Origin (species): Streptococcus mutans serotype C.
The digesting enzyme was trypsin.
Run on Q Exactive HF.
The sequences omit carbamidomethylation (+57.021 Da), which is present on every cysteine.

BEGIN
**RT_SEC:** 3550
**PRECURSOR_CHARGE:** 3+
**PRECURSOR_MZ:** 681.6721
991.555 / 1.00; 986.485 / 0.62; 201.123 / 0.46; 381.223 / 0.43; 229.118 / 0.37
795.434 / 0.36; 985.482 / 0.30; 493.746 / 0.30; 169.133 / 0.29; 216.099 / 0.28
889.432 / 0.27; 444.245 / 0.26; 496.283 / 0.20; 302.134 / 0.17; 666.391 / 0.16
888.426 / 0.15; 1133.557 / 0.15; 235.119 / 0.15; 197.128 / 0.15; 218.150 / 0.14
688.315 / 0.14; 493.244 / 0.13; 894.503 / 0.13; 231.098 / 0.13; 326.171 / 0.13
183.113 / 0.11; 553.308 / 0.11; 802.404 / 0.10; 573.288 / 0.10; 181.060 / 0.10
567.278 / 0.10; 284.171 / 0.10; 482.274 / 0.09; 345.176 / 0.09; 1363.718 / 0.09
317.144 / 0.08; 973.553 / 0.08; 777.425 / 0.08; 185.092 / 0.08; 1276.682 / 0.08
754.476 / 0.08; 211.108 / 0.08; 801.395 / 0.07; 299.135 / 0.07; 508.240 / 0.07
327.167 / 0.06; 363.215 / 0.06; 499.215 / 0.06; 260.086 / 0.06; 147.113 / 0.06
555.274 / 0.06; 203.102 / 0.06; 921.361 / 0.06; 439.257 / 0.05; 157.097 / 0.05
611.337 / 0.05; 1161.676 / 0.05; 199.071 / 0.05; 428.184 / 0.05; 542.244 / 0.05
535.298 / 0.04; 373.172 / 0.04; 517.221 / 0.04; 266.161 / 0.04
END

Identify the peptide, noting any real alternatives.
SQTEAYSN[Deamidated]GIPVELATPHK (very high, 98%)

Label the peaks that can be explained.
147.113 → y1
284.171 → y2
381.223 → y3
482.274 → y4
553.308 → y5
666.391 → y6
795.434 → y7
894.503 → y8
991.555 → y9
496.283 → y9++
1276.682 → y12
1363.718 → y13
216.099 → b2
317.144 → b3
517.221 → b5
266.161 → y2-H2O
363.215 → y3-H2O
535.298 → y5-H2O
777.425 → y7-H2O
973.553 → y9-H2O
199.071 → b2-NH3
299.135 → b3-H2O
499.215 → b5-H2O
921.361 → b9-H2O
260.086 → int SN[Deamidated]G
302.134 → int TEA
326.171 → int PVE
373.172 → int SN[Deamidated]GI
439.257 → int IPVE
611.337 → int PVELAT

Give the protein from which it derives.
MBL fold metallo-hydrolase (IGS65_006335, A0AAX1K0V8), residues 233 to 251.